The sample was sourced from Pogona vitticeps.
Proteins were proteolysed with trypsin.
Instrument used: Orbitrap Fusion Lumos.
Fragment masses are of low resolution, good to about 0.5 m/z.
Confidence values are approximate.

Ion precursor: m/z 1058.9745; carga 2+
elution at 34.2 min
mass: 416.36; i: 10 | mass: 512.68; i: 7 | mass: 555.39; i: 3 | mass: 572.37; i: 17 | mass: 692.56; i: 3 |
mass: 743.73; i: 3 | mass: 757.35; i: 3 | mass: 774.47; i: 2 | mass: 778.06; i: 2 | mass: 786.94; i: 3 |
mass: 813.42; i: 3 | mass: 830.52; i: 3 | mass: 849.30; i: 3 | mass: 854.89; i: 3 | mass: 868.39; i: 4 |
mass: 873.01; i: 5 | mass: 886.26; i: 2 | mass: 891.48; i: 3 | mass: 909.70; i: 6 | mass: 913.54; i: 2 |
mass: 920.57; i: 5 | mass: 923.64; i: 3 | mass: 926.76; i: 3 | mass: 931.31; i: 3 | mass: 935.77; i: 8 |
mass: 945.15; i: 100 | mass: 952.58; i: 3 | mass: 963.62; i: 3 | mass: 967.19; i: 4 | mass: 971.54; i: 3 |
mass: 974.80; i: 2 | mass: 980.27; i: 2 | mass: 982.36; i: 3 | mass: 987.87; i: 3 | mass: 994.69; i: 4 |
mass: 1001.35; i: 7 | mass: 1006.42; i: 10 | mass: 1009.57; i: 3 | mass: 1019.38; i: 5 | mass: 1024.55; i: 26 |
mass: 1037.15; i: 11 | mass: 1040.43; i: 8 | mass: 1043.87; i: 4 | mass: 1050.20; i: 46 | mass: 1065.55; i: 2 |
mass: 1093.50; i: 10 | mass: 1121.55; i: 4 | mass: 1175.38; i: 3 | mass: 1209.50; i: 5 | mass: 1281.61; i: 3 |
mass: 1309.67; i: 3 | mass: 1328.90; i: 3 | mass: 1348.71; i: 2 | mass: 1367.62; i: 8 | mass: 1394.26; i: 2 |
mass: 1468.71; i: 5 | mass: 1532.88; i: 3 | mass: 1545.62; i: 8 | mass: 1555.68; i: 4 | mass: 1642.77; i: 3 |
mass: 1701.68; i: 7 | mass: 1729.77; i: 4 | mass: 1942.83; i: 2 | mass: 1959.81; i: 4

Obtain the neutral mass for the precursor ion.
Mass (neutral) 2115.934 Da, computed as (m/z − 1.00728) × 2.

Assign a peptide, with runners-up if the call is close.
LDAASSSTGTSDSYSDRPSGR
Probability: 99%

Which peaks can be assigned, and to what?
416.36  y4
555.39  y5-NH3
572.37  y5
757.35  y7-NH3
774.47  y7
786.94  y15²⁺
830.52  y16²⁺
891.48  b10
935.77  y19-H2O²⁺
945.15  y19²⁺
1006.42  y9-H2O
1024.55  y9
1050.20  precursor-H2O²⁺
1065.55  a12
1093.50  b12
1121.55  y10-H2O
1209.50  y11-NH3
1309.67  y12-H2O
1367.62  y13-NH3
1468.71  y14-NH3
1545.62  b16
1555.68  y15-NH3
1642.77  y16-NH3
1701.68  b17
1729.77  y17-NH3
1942.83  b20

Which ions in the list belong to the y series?
y4, y5, y7, y9, y15, y16 and y19.

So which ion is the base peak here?
It is y19²⁺ at m/z 945.15: the last 19 residues (AASSSTGTSDSYSDRPSGR), charge 2+.

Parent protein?
Protein phosphatase 1 regulatory subunit (PPP1R12B, A0A6J0SPH2), residues 886 to 906.